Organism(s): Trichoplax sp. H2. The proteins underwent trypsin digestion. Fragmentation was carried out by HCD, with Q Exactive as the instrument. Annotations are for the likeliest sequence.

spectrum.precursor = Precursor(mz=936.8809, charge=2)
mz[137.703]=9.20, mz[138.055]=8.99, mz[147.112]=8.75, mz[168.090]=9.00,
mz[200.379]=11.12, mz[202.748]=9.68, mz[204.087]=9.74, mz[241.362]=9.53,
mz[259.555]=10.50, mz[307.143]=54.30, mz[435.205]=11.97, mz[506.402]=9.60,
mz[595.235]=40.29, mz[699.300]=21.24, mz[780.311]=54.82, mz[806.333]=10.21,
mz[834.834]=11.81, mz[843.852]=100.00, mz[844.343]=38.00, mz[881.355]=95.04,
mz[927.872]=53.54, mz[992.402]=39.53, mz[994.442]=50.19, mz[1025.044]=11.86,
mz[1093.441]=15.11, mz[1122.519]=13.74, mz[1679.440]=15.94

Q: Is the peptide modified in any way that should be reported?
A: Yes. On the peptide: carbamidomethylation on C6, carbamidomethylation on C13 and carbamidomethylation on C15.

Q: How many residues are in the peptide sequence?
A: 16 residues long.

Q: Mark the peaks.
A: {"147.112": "y1 +K", "307.143": "y2 +C(+57.02)", "435.205": "y3 +Q", "595.235": "y4 +C(+57.02)", "780.311": "y6 +GQ", "881.355": "y7 +T", "994.442": "y8 +I", "1122.519": "y9 +K", "699.300": "y11^2+ +C(+57.02)D", "843.852": "y14^2+ +SSD", "992.402": "b9", "1093.441": "b10 +T", "834.834": "y14-H2O^2+", "927.872": "precursor-H2O^2+"}

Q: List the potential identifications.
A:
- ADSSDC(+57.02)DKITGQC(+57.02)QC(+57.02)K (confidence 99%)

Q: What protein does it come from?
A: Uncharacterized protein (TRIADDRAFT_21436, B3RNB7, Trichoplax adhaerens), residues 303 to 318.

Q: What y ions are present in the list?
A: y1, y2, y3, y4, y6, y7, y8, y9, y11 and y14.

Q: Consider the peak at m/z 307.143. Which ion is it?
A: The peak at m/z 307.143 comes from y2, that is, the last 2 residues (CK), charge 1+.